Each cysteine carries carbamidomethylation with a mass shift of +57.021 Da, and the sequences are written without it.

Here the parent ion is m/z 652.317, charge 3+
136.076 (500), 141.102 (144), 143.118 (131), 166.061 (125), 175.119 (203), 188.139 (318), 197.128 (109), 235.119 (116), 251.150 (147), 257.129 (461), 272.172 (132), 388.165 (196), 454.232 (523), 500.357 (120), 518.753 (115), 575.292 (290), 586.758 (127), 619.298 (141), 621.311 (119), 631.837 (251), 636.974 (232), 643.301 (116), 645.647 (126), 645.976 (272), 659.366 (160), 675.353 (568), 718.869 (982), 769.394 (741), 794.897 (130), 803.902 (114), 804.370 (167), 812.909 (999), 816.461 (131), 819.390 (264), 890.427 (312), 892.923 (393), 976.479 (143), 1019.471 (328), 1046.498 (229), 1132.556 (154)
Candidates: {"(ac)-KCSTSSLLEACTFRRP": "strong, 90%"}
Share of listed intensity explained: 60%; Backbone bonds with an ion: 10 of 15; From protein: Serotransferrin (TF, P02787); Protein positions: 683-698; Organism: Homo sapiens; Observed mass: 1953.929 Da
Fragment matches:
y14^2	812.909
y12^2	718.869
y13^2	769.394
y11^2	675.353
y7^2	454.232
y15^2	892.923
y8-17	1019.471
y7-17	890.427
y9^2	575.292
y6-17	819.390
y10^2	631.837
y5-17	659.366
y9-17	1132.556
y2	272.172
a1	143.118
y8^2	518.753
y14-18^2	803.902

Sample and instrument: Source organism: Homo sapiens. Sample conditions: strain: primary adipose-derived stem cells; medium: StemPro E8 serum- and albumin-free medium; time: 24 h preconditioning; method: nanoUPLC C18 reversed phase, Q Exactive Plus, positive mode, label-free. Fragmentation | HCD.